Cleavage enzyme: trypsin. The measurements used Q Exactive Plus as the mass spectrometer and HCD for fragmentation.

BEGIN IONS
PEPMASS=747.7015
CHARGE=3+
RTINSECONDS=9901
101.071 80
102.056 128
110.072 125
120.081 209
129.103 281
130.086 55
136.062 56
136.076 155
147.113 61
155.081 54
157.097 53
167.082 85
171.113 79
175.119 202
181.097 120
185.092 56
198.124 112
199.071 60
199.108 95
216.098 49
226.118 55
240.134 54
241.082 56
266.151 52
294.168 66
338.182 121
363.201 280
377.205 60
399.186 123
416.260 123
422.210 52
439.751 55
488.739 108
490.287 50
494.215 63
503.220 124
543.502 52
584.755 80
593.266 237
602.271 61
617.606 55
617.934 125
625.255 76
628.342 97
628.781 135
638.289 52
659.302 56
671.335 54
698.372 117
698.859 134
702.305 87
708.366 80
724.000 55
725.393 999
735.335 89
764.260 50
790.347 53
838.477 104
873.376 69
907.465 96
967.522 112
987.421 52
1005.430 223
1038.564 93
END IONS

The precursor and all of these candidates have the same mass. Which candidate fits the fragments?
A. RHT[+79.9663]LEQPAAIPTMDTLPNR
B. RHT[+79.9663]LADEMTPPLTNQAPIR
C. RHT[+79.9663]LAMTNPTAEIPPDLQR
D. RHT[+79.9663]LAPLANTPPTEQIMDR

Candidate C: RHT[+79.9663]LAMTNPTAEIPPDLQR. Compare the matched b and y ions: 3 for A, 3 for B, 16 for C and 3 for D.

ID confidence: 0.99
Interpreted peaks:
Q immonium 101.071
E immonium 102.056
H immonium 110.072
internal-PT-CO 171.113
y1 175.119
internal-PT-H2O 181.097
internal-PT 199.108
internal-TN 216.098
y4^2+ 266.151
b2 294.168
y6^2+ 363.201
b3-H3PO4 377.205
internal-PTAE 399.186
y3 416.260
b4-H3PO4 490.287
b8-H2O^2+ 494.215
b8^2+ 503.220
b10-H2O^2+ 593.266
b10^2+ 602.271
y5 628.342
b11-H2O^2+ 628.781
b5 659.302
b12^2+ 702.305
y6-NH3 708.366
y6 725.393
b6 790.347
y7 838.477
b7-H2O 873.376
b8-H3PO4 907.465
y8 967.522
b8-H2O 987.421
b8 1005.430
y9 1038.564